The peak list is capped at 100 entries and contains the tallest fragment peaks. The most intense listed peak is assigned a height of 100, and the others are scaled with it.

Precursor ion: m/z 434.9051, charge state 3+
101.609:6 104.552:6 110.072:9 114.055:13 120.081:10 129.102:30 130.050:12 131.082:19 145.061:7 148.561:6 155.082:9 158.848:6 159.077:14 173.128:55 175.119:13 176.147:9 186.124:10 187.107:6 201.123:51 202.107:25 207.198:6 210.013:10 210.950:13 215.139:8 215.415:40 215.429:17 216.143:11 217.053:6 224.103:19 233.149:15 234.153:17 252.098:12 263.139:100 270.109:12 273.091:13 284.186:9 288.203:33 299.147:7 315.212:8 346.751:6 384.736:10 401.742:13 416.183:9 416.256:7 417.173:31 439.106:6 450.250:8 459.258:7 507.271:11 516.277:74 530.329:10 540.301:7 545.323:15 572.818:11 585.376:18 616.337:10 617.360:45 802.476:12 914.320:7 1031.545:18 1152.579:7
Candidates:
* ASIGGDGKSIEIR (99%)
Mods: none
Molecular formula: C54H95N17O20
Theoretical neutral mass: 1301.6939 Da
Error: -0.4 ppm
Share of listed intensity explained: 29%
Cleavages seen: 9 of 12
Observed mass: 1301.693 Da
Peptide ends: one end was not made by the enzyme
Labelled peaks: y10++ at 516.277, y5 at 617.360, y2 at 288.203, a2 at 131.082, y10 at 1031.545, b2 at 159.077, y7++ at 401.742, y1 at 175.119, y7 at 802.476, y10-H2O++ at 507.271, y11++ at 572.818, y4 at 530.329, y12++ at 616.337, y8-H2O++ at 450.250, y8++ at 459.258

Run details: The biological source of the sample is Arabidopsis thaliana. Conditions of this sample: strain: Col-0; material: leaf (rosette); time: 6 weeks; extract: TCA/acetone extract, SCX peptide enrichment. The protease used was trypsin. Instrument = Q Exactive HF-X.